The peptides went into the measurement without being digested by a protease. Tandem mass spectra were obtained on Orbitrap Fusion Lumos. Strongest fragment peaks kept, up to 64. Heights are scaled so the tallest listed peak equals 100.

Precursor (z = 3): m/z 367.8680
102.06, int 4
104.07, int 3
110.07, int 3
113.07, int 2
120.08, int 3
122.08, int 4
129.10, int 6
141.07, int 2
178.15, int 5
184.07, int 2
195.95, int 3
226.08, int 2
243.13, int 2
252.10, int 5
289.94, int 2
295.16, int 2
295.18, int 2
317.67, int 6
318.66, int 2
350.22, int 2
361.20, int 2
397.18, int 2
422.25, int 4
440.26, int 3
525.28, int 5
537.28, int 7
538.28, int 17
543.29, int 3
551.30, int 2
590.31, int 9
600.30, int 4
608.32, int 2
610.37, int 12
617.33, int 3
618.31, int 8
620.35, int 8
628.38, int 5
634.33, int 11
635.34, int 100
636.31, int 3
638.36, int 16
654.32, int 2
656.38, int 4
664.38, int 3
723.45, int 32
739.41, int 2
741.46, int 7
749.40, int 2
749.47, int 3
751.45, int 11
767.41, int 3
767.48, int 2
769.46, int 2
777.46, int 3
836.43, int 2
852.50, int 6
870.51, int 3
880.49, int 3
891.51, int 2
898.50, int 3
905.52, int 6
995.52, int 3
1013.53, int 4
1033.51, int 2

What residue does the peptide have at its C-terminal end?
Alanine, symbol A.

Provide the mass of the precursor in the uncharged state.
From (m/z − 1.00728) × 3 we get 1100.582 Da.

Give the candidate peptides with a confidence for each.
EERKILENA
ID confidence: 0.99

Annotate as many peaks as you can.
638.36: b5-H2O, 751.45: b6-H2O, 741.46: a6, 525.28: b4-H2O, 628.38: a5, 656.38: b5, 102.06: a1, 995.52: b8-NH3, 870.51: a7, 880.49: b7-H2O, 543.29: b4, 898.50: b7, 769.46: b6, 397.18: b3-H2O

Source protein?
Signal transducer and activator of transcription 1-alpha/beta (STAT1, P42224), residues 111 to 119.

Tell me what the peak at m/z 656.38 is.
It is b5 at m/z 656.38: the first 5 residues (EERKI), charge 1+.

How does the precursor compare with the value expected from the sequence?
Theoretical m/z = 367.8681, thus error = -0.4 ppm.